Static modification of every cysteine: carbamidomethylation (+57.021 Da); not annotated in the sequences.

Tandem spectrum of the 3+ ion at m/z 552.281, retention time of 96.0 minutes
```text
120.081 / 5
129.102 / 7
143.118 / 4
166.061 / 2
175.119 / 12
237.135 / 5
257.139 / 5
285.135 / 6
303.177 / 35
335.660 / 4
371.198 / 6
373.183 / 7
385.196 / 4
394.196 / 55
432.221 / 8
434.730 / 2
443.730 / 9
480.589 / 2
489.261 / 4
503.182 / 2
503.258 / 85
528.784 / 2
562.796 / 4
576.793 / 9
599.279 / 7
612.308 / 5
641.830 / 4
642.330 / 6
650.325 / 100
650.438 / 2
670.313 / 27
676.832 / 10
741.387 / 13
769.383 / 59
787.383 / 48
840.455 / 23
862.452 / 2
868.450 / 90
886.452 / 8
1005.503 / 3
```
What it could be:
1. SERPS[+27.9949]AIVHFAEQR (0.85)
Elemental formula: C71H111N23O23
Share of listed intensity explained: 88%
Cleavages seen: 8 of 13
Neutral mass: 1653.821 Da
Peak labels: 175.119 (y1); 303.177 (y2); 432.221 (y3); 503.258 (y4); 650.325 (y5); 787.383 (y6); 394.196 (y6++); 886.452 (y7); 443.730 (y7++); 641.830 (y11++); 373.183 (b3); 769.383 (b7); 385.196 (b7++); 868.450 (b8); 434.730 (b8++); 1005.503 (b9); 576.793 (b10++); 612.308 (b11++); 676.832 (b12++); 741.387 (a7); 840.455 (a8); 237.135 (int(VH)); 257.139 (int(HF-CO)); 285.135 (int(HF)); 120.081 (imm F)

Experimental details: The peptides result from digestion with trypsin. Acquisition: HCD on Q Exactive.